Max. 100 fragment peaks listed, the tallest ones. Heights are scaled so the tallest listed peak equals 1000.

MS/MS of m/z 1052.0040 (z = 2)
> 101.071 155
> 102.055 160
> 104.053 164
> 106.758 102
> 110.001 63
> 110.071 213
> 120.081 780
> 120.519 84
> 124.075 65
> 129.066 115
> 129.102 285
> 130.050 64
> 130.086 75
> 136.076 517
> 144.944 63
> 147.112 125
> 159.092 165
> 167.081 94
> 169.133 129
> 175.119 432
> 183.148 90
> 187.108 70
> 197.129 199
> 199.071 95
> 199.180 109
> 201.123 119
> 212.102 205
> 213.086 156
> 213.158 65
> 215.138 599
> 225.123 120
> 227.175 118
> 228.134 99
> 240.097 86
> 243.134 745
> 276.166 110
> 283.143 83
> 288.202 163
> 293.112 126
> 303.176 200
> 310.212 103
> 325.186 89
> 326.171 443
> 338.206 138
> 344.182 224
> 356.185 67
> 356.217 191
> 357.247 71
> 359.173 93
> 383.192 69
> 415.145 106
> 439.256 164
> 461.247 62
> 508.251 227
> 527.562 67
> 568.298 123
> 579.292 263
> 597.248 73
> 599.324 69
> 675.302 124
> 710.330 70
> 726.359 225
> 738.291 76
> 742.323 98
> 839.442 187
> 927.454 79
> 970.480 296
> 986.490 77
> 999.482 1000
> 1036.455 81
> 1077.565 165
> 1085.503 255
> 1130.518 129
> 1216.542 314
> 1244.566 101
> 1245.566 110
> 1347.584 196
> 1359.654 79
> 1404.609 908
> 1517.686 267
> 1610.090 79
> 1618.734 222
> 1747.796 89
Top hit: ELLETLGMMDMLFATMTR - 0.99
Mods: none
Calculated monoisotopic mass: 2101.9920 Da
Precursor error: +0.7 ppm
Matched intensity: 52%
Bond coverage: 15 of 17
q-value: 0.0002
Species: Mus musculus
Precursor neutral mass: 2101.993 Da
Stretches of unproven order: E1-L2, T15-M16
Peak annotations: 102.055 a1, 104.053 imm. M, 120.081 imm. F, 175.119 y1, 199.180 int. LL-CO, 215.138 a2, 225.123 b2-H2O, 227.175 int. LL, 243.134 b2, 276.166 y2, 326.171 int. LET-H2O, 338.206 b3-H2O, 344.182 int. LET, 356.217 b3, 508.251 y4, 568.298 b5-H2O, 579.292 y5, 726.359 y6, 839.442 y7, 970.480 y8, 1085.503 y9, 1216.542 y10, 1347.584 y11, 1404.609 y12, 1517.686 y13, 1618.734 y14, 1747.796 y15

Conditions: Species: Mus musculus. Digestion: trypsin. Mass spectrometer: Q Exactive HF. Fragmentation method: HCD.